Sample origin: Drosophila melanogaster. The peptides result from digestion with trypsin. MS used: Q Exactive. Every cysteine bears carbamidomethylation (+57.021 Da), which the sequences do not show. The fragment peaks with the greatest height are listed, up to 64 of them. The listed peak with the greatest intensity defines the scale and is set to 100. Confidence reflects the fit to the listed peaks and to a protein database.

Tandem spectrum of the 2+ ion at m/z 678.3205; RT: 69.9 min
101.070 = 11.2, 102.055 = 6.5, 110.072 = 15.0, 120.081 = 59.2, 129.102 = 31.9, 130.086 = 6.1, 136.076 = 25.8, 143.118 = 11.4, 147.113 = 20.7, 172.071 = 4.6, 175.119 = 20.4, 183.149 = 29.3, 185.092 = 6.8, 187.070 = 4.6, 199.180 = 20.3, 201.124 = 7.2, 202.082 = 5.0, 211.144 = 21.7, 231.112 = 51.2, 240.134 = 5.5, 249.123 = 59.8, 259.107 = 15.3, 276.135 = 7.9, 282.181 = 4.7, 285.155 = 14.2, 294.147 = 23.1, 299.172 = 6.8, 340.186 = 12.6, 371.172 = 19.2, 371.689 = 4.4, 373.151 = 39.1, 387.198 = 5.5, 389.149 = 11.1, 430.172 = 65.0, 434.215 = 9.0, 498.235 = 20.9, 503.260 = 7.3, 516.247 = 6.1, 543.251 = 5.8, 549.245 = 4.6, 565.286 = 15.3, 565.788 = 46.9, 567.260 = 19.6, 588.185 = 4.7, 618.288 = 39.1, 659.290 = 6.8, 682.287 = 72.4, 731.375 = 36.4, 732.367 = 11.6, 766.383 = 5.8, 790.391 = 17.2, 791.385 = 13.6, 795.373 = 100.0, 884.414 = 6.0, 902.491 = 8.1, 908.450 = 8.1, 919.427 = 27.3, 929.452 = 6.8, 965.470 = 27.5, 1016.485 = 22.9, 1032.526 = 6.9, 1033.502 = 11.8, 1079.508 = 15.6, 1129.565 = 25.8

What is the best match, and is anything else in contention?
EFNGLIDCLM(+15.99)K [confident]

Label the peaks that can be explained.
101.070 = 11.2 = ?, 102.055 = 6.5 = a1, 110.072 = 15.0 = ?, 120.081 = 59.2 = immonium F, 129.102 = 31.9 = y1-H2O, 130.086 = 6.1 = y1-NH3, 136.076 = 25.8 = ?, 143.118 = 11.4 = ?, 147.113 = 20.7 = y1, 172.071 = 4.6 = int(NG), 175.119 = 20.4 = ?, 183.149 = 29.3 = ?, 185.092 = 6.8 = ?, 187.070 = 4.6 = ?, 199.180 = 20.3 = ?, 201.124 = 7.2 = ?, 202.082 = 5.0 = ?, 211.144 = 21.7 = ?, 231.112 = 51.2 = ?, 240.134 = 5.5 = ?, 249.123 = 59.8 = a2, 259.107 = 15.3 = b2-H2O, 276.135 = 7.9 = y2-H2O, 282.181 = 4.7 = ?, 285.155 = 14.2 = int(NGL), 294.147 = 23.1 = y2, 299.172 = 6.8 = ?, 340.186 = 12.6 = ?, 371.172 = 19.2 = ?, 371.689 = 4.4 = ?, 373.151 = 39.1 = b3-H2O, 387.198 = 5.5 = ?, 389.149 = 11.1 = int(IDC), 430.172 = 65.0 = b4-H2O, 434.215 = 9.0 = ?, 498.235 = 20.9 = ?, 503.260 = 7.3 = y4-CH4SO, 516.247 = 6.1 = ?, 543.251 = 5.8 = b5-H2O, 549.245 = 4.6 = ?, 565.286 = 15.3 = ?, 565.788 = 46.9 = ?, 567.260 = 19.6 = y4, 588.185 = 4.7 = ?, 618.288 = 39.1 = y5-CH4SO, 659.290 = 6.8 = ?, 682.287 = 72.4 = y5, 731.375 = 36.4 = y6-CH4SO, 732.367 = 11.6 = ?, 766.383 = 5.8 = ?, 790.391 = 17.2 = ?, 791.385 = 13.6 = ?, 795.373 = 100.0 = y6, 884.414 = 6.0 = ?, 902.491 = 8.1 = ?, 908.450 = 8.1 = y7, 919.427 = 27.3 = ?, 929.452 = 6.8 = ?, 965.470 = 27.5 = y8, 1016.485 = 22.9 = ?, 1032.526 = 6.9 = ?, 1033.502 = 11.8 = ?, 1079.508 = 15.6 = y9, 1129.565 = 25.8 = ?
Likely interfering peptide: ILPLELQDMQR, 2+, precursor 678.37. Ions: y1 175.12, y3 434.22, y4 549.25, y7 919.43, y9 1129.57